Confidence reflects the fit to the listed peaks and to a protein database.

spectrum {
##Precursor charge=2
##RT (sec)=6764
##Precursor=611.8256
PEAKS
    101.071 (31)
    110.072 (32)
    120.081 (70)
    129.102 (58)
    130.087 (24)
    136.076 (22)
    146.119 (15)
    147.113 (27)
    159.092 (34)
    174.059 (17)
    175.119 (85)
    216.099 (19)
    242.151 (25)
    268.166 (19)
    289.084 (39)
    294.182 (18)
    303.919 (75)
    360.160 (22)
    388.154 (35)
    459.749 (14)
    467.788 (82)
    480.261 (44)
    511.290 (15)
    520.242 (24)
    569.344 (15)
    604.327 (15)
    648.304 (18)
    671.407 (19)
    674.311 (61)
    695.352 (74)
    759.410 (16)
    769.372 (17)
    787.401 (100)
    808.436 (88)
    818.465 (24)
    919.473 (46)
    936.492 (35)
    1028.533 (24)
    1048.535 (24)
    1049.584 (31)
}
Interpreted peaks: 175.119 y1 +R, 467.788 y7²⁺, 1049.584 y8 +D, 174.059 b1 +(ac)-M, 289.084 b2 +D, 388.154 b3 +V, 648.304 b5 +FL, 1048.535 b8 +MIR, 671.407 y5-NH3, 818.465 y6-NH3, 360.160 a3, 120.081 immonium F
Best hit: (ac)-MDVFLMIRR (confident)
Mods: acetylation on the N-terminus | Theoretical neutral mass: 1221.6362 Da | Error: +0.3 ppm | Matched intensity: 32% | Backbone bonds with an ion: 5 of 8 | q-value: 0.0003 | Organism: Mus musculus | Neutral mass: 1221.637 Da
Apparently also in the isolation window: DKFEPGILQLSQWFK, charge 3, m/z 612.66; its peaks: 147.113 y1, 294.182 y2, 480.261 y3, 520.242 b4, 674.311 b6, 695.352 y5, 787.401 b7, 808.436 y6, 936.492 y7

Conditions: This sample is of Mus musculus origin. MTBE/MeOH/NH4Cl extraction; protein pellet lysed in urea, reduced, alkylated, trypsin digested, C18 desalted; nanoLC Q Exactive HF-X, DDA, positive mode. Sample conditions: genotype: wild type; health: healthy. The proteins were cleaved with trypsin. Data were collected with HCD fragmentation on Q Exactive HF-X.